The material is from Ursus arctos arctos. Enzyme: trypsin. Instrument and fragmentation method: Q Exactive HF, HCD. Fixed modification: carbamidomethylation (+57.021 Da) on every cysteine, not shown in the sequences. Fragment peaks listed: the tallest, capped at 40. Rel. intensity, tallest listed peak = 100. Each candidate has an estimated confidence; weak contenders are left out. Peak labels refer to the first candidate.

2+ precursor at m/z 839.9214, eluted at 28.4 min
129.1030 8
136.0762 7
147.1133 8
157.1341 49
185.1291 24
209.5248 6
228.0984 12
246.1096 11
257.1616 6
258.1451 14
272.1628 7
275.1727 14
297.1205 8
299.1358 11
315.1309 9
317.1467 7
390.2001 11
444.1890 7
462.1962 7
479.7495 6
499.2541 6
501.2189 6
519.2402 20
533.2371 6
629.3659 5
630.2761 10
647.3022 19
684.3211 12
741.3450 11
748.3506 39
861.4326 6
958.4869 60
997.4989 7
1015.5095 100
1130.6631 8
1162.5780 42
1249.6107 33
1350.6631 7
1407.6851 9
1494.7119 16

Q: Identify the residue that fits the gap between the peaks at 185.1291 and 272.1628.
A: gap=87.0337; residue=serine (S); residue mass=87.0320

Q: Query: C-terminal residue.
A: K = lysine.

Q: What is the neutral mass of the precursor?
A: Result 1677.828 Da; calc: (m/z − 1.00728) × 2.

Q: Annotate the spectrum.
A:
  147.1133 y1 +K
  275.1727 y2 +Q
  390.2001 y3 +D
  519.2402 y4 +E
  647.3022 y5 +Q
  748.3506 y6 +T
  861.4326 y7 +L
  958.4869 y8 +P
  479.7495 y8^2
  1015.5095 y9 +G
  1162.5780 y10 +F
  1249.6107 y11 +S
  1350.6631 y12 +T
  1407.6851 y13 +G
  1494.7119 y14 +S
  185.1291 b2 +AI
  272.1628 b3 +S
  129.1030 y1-H2O
  257.1616 y2-H2O
  258.1451 y2-NH3
  630.2761 y5-NH3
  997.4989 y9-H2O
  499.2541 b6-H2O
  157.1341 a2
  228.0984 internal-SGT-H2O
  246.1096 internal-SGT
  684.3211 internal-PLTQED

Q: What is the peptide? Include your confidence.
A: AISGTSFGPLTQEDQK
Reliability: almost certain, 99%

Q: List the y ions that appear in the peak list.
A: y1, y2, y3, y4, y5, y6, y7, y8, y9, y10, y11, y12, y13 and y14.